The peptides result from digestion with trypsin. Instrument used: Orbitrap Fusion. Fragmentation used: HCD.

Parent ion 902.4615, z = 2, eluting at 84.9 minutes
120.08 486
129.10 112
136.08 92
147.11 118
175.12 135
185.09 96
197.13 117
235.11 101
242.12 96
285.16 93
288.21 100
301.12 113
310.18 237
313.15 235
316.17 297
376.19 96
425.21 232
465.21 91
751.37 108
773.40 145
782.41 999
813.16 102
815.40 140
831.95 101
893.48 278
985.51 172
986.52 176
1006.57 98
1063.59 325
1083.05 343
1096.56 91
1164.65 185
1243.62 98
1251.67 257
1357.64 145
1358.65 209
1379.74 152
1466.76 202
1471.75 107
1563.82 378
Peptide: VSFLDEQGINYIDYK
Posterior probability: 0.90
Other possibilities: nothing close
PTMs: none
Chemical formula: C83H122N18O27
Precursor mass error: +19.8 ppm
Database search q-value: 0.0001
Measured neutral mass: 1802.908 Da
Order taken from the database: V1-L4, D5-Q7, G8-I9, N10-I12
Interpreted peaks:
- 120.08: immonium F
- 129.10: y1-H2O
- 136.08: immonium Y
- 147.11: y1
- 285.16: int GIN
- 310.18: y2
- 316.17: b3-H2O
- 376.19: int FLD
- 425.21: y3
- 815.40: y6
- 985.51: y8
- 986.52: y8 isotope
- 1096.56: y9-NH3
- 1357.64: y11
- 1358.65: y11 isotope
Likely also present: AAVPSGASTGIYEALELR, 2+, precursor 902.99. Ions: y1 175.12, y2 288.21, y7 893.48, y8 1006.57, y9 1063.59, y10 1164.65, y11 1251.67, y13 1379.74, y14 1466.76, y15 1563.82